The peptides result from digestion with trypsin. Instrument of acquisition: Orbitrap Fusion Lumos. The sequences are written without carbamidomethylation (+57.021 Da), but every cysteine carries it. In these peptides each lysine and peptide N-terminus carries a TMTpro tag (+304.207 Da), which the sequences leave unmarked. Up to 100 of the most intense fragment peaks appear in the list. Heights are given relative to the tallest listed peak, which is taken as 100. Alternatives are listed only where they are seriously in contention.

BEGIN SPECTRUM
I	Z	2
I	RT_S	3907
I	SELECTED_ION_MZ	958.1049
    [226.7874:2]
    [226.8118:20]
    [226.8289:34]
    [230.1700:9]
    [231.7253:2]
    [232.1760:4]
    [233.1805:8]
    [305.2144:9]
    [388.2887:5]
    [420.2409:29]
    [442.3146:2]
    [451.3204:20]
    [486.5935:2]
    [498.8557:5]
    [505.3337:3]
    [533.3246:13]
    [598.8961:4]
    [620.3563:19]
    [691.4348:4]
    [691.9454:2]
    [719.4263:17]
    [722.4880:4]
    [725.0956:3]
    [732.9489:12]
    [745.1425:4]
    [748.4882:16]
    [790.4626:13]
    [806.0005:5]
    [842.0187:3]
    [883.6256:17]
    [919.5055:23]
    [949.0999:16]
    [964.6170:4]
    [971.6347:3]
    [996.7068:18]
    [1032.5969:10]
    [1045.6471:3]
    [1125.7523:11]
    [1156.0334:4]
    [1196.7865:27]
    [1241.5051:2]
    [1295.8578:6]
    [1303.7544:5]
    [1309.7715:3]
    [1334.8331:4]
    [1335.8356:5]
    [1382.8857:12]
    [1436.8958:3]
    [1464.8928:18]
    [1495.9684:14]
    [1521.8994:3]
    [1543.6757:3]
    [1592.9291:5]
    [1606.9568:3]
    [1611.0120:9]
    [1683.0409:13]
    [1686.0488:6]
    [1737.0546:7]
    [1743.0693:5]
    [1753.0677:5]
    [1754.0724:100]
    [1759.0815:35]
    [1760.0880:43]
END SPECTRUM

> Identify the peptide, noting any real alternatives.
DLSVAELKK
Confidence: confident

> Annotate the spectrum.
305.2144  cleaved tag
420.2409  b1
451.3204  y1
505.3337  a2
533.3246  b2
598.8961  y5^2
620.3563  b3
691.4348  a4
691.9454  y7^2
719.4263  b4
732.9489  b8^2
748.4882  y8^2
790.4626  b5
883.6256  y2
919.5055  b6
949.0999  p-18^2
996.7068  y3
1032.5969  b7
1125.7523  y4
1196.7865  y5
1295.8578  y6
1382.8857  y7
1436.8958  a8
1464.8928  b8
1495.9684  y8

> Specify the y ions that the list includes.
y1, y2, y3, y4, y5, y6, y7 and y8.

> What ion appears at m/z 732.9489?
The peak at m/z 732.9489 is assigned to b8^2, which represents the first 8 residues (DLSVAELK), charge 2+.

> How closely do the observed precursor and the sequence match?
Referenced to the computed m/z of 958.1059, the error is -1.0 ppm.